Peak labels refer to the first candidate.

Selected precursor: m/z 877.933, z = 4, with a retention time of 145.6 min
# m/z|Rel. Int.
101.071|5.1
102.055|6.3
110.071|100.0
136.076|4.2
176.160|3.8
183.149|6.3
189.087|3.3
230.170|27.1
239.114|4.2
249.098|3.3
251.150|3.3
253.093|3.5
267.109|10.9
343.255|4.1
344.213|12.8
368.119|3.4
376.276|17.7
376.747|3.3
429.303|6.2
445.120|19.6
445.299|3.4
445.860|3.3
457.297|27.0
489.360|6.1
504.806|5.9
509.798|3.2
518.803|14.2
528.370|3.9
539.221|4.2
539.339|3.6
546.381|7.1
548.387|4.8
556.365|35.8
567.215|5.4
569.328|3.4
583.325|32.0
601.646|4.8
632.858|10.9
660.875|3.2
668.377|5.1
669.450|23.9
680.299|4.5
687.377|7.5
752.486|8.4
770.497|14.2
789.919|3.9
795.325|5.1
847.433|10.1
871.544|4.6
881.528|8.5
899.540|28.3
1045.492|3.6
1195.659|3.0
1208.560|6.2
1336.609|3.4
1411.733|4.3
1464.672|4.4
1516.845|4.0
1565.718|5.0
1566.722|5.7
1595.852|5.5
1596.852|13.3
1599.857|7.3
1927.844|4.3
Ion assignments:
  687.38 y6
  1045.49 y9
  1208.56 y10
  1336.61 y11
  1464.67 y12
  1565.72 y13
  344.21 b1
  457.30 b2
  556.37 b3
  669.45 b4
  770.50 b5
  899.54 b6
  518.80 b7++
  583.33 b8++
  632.86 b9++
  668.38 b10++
  789.92 b12++
  847.43 b13++
  102.06 y1-H2O
  189.09 y2-H2O
  539.34 b3-NH3
  752.49 b5-H2O
  881.53 b6-H2O
  509.80 b7-H2O++
  429.30 a2
  528.37 a3
  871.54 a6
  239.11 internal-EH-CO
  249.10 internal-EH-H2O
  251.15 internal-HL
  253.09 internal-DH
  267.11 internal-EH
  368.12 internal-DDH
  101.07 immonium Q
  110.07 immonium H
  136.08 immonium Y
  230.17 whole tag
  1566.72 y13 iso1
Proposed peptides:
#1 [TMT6plex]-NIVITEHEVAQDDHLTQQYNEDRNPIST [99%]
Share of listed intensity explained: 75%; From protein: Semenogelin-2 (SEMG2, Q02383); Position in protein: 555-582; Cleavage: one end was not made by the enzyme; Stretches of unproven order: Q11-D12, H14-L15, N20-D22, R23-T28

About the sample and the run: Material from Homo sapiens was analysed. Experimental condition: material: seminal plasma. The peptides result from digestion with trypsin. How were the spectra acquired? On LTQ Orbitrap Velos, using HCD.